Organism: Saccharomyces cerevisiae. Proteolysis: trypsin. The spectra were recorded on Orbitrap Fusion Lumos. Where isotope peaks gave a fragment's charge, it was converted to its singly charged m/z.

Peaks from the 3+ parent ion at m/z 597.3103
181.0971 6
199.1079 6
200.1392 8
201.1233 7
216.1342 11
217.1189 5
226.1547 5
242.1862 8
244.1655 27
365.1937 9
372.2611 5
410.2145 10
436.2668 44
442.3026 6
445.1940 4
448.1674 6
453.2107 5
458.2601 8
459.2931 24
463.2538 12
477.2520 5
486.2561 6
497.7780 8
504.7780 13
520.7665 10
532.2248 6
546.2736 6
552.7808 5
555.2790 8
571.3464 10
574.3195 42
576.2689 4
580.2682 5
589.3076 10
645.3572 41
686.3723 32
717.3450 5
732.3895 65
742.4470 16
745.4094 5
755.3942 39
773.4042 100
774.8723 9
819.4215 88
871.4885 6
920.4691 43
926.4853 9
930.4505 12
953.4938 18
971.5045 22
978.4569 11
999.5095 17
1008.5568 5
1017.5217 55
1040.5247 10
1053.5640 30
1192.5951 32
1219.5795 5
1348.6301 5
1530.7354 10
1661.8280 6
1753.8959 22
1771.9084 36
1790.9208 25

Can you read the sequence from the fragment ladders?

The 3+ precursor at m/z 597.3103 corresponds to a neutral mass of 1788.909 Da.

y series read C-terminus first; origin at water plus a proton (19.018):
y2 244.1655: +225.1477 = possibly K + P
y3 372.2611: +128.0956 = K
y4 459.2931: +87.0320 = S
y5 574.3195: +115.0264 = D
y6 645.3572: +71.0377 = A
y7 732.3895: +87.0323 = S
y8 819.4215: +87.0320 = S
y9 920.4691: +101.0476 = T
y10 1017.5217: +97.0526 = P
y12 1219.5795: +202.0578 = possibly A + M, or C + V, or D + S
y13 1348.6301: +129.0506 = E
y ion 1661.8280: +313.1979 = a gap (residues unknown)
From: last y ion; to: whole peptide (MH+); difference: 128.09 = K

b-ion ladder, read starting at the N-terminus, from a single proton (1.007):
b2 242.1862: +241.1789 = possibly K + L/I
b4 442.3026: +200.1164 = possibly L/I + S, or T + V
b5 571.3464: +129.0438 = E
b6 686.3723: +115.0259 = D
b7 773.4042: +87.0319 = S
b9 971.5045: +198.1003 = possibly P + T

Joining the ladders at b 242.1862 and y 1661.8280: 113.09 = L/I

These singly charged ions give only part of the sequence: KL[200.1164 Da]EDSPTSSADSK[225.1477 Da]. I and L are not distinguished.

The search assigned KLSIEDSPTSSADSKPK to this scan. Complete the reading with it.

- SI: calculated 200.116, observed 200.1164
- PK: calculated 225.148, observed 225.1477
The whole peptide comes to 1788.911 Da, against 1788.909 measured.

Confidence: very strong
Peak labels: 244.1655 is y2; 372.2611 is y3; 459.2931 is y4; 574.3195 is y5; 645.3572 is y6; 732.3895 is y7; 819.4215 is y8; 410.2145 is y8++; 920.4691 is y9; 1017.5217 is y10; 552.7808 is y11++; 1219.5795 is y12; 1348.6301 is y13; 774.8723 is y15++; 1661.8280 is y16; 242.1862 is b2; 442.3026 is b4; 571.3464 is b5; 686.3723 is b6; 773.4042 is b7; 971.5045 is b9; 486.2561 is b9++; 226.1547 is y2-H2O; 999.5095 is y10-H2O; 1530.7354 is y15-H2O; 755.3942 is b7-H2O; 953.4938 is b9-H2O; 477.2520 is b9-H2O++; 1040.5247 is b10-H2O; 520.7665 is b10-H2O++; 745.4094 is a7; 181.0971 is internal PT-H2O; 199.1079 is internal PT; 201.1233 is internal LS; 216.1342 is internal SK; 445.1940 is internal SIED